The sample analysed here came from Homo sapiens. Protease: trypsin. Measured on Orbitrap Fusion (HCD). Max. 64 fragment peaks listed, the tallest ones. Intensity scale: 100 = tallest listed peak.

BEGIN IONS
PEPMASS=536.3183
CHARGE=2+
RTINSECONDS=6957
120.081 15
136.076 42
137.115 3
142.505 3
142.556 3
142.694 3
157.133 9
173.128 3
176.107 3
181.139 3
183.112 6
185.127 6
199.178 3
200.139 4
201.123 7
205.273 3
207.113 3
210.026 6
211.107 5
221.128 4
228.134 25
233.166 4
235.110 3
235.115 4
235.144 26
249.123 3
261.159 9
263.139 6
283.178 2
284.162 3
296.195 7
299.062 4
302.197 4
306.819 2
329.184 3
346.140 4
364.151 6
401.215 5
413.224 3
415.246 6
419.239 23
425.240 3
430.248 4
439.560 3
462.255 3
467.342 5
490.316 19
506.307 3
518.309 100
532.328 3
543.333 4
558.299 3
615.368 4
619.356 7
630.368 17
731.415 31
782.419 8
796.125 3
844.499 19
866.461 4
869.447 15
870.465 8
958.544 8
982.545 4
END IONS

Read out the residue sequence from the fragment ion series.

With m/z 536.3183 and charge 2+, the precursor has a neutral mass of 1070.622 Da.

Beginning at water plus a proton (19.018), read the y ions from the C-terminus:
y? 302.197: +283.179 = a gap that this step does not resolve
y? 430.248: +128.051 = Q
y? 543.333: +113.085 = L/I
y? 630.368: +87.035 = S
y? 731.415: +101.047 = T
y? 844.499: +113.084 = L/I
y? 958.544: +114.045 = N
What is left from the last y ion to MH+: 113.09 = L/I

These singly charged ions give only part of the sequence: LNLTSLQ[283.179 Da]. Mass does not tell L from I, so L stands for either.

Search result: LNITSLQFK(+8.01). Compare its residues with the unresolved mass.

FK(+8.01) accounts for the 283.179 gap (calc. 283.178).
Peptide mass: 1070.622 Da (calculated).

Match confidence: 99%
Peak labels: {"immonium F": 120.081, "y1-H2O": 137.115, "a2": 200.139, "b2-NH3": 211.107, "b2": 228.134, "y2": 302.197, "int(NIT)": 329.184, "y3-NH3": 413.224, "b4-NH3": 425.240, "y3": 430.248, "y4": 543.333, "y5": 630.368, "y6": 731.415, "y7": 844.499, "y8": 958.544}